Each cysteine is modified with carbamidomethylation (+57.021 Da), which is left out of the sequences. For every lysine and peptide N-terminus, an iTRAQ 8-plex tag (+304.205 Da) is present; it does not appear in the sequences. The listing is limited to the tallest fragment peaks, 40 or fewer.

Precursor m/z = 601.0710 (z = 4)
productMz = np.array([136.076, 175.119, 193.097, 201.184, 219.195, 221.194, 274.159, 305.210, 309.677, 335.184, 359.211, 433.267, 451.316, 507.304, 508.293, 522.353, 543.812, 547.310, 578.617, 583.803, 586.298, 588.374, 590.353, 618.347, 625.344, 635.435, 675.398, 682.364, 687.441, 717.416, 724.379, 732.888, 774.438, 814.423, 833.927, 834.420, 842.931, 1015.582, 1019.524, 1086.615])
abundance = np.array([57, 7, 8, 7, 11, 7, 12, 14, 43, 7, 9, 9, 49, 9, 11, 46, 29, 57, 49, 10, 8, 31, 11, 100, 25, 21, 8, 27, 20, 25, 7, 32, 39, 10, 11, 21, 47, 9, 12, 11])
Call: GANAVGYTNYADNVVHK (99%)
Formula: C92[13C]14H165N29[15N]2O32 | Calculated monoisotopic mass: 2400.2647 Da | Precursor error: -4.1 ppm | Backbone bonds with an ion: 13 of 16 | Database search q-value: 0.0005 | From protein: pyruvate carboxylase (PYC2, B7GA98) | Residues: 732-748 | Organism: Phaeodactylum tricornutum | Neutral mass: 2400.255 Da | Stretches of unproven order: G1-A2, D12-V14
Fragment assignments: 136.076: imm. Y, 305.210: tag ion, 433.267: b2, 451.316: y1, 508.293: y6^2+, 543.812: y7^2+, 547.310: b3, 588.374: y2, 590.353: a4, 618.347: b4, 625.344: y8^2+, 682.364: y9^2+, 687.441: y3, 717.416: b5, 724.379: y10-NH3^2+, 732.888: y10^2+, 774.438: b6, 814.423: y11^2+, 833.927: y12-H2O^2+, 834.420: y12-NH3^2+, 842.931: y12^2+, 1015.582: y6, 1086.615: y7

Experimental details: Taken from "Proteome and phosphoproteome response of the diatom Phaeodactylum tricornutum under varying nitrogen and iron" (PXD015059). The specimen is from Phaeodactylum tricornutum. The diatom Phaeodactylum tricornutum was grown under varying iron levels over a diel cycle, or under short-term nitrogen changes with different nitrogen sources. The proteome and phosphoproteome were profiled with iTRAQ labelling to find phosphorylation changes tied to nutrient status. The sample: material: cells. The peptides come from proteins digested with trypsin. The experiment used LTQ Orbitrap Velos as its mass spectrometer.